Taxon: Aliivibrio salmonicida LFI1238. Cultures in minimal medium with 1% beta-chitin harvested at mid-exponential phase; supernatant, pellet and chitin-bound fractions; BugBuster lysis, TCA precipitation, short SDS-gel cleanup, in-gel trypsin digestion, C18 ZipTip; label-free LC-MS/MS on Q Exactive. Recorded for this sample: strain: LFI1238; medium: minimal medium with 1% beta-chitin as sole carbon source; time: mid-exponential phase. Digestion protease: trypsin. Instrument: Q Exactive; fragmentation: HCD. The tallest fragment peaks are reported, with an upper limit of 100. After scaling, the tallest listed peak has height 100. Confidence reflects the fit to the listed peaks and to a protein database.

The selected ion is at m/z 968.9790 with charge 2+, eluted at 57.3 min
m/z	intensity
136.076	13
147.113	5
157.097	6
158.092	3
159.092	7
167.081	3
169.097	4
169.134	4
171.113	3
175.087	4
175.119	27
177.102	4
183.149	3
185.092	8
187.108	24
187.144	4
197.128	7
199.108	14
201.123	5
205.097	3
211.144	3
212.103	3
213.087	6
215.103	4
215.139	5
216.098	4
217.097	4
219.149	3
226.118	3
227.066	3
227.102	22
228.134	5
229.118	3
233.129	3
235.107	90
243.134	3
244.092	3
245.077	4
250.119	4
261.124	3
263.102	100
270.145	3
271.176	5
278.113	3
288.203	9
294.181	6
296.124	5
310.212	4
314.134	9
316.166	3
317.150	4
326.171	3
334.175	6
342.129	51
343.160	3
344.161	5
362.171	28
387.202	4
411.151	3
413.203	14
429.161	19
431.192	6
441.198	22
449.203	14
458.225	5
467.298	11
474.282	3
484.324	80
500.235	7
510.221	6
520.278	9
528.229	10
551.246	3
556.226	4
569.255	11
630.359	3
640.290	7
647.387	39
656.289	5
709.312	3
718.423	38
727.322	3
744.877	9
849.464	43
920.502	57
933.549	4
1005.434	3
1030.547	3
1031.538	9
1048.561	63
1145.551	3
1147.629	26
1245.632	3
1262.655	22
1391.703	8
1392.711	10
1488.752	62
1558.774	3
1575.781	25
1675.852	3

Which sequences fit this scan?
DFVSPEDVQAMAYPVLR
Confidence: 99%

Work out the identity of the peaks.
175.119 y1 +R, 288.203 y2 +L, 484.324 y4 +PV, 647.387 y5 +Y, 718.423 y6 +A, 849.464 y7 +M, 920.502 y8 +A, 1048.561 y9 +Q, 1147.629 y10 +V, 1262.655 y11 +D, 1391.703 y12 +E, 1488.752 y13 +P, 744.877 y13++, 1575.781 y14 +S, 263.102 b2 +DF, 362.171 b3 +V, 449.203 b4 +S, 158.092 y1-NH3, 271.176 y2-NH3, 467.298 y4-NH3, 630.359 y5-NH3, 1031.538 y9-NH3, 1245.632 y11-NH3, 344.161 b3-H2O, 431.192 b4-H2O, 235.107 a2, 334.175 a3, 157.097 internal SP-CO, 167.081 internal SP-H2O, 169.097 internal VS-H2O, 169.134 internal PV-CO, 185.092 internal SP, 187.108 internal VS, 197.128 internal PV, 199.108 internal PE-CO, 215.103 internal DV, 227.066 internal ED-H2O, 227.102 internal PE, 228.134 internal VQ, 233.129 internal YP-CO, 245.077 internal ED, 261.124 internal YP, 296.124 internal SPE-H2O, 310.212 internal PVL, 314.134 internal SPE, 342.129 internal PED, 343.160 internal DVQ, 413.203 internal VSPE, 429.161 internal SPED, 441.198 internal PEDV, 569.255 internal PEDVQ, 640.290 internal PEDVQA, 136.076 imm Y, 1392.711 y12 isotope

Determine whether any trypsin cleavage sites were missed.
None.

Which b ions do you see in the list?
b2, b3 and b4.

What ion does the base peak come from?
What appears at m/z 263.102 is b2, namely the first 2 residues (DF), charge 1+.

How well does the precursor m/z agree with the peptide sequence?
Error in ppm: +1.8 (calculated m/z 968.9773).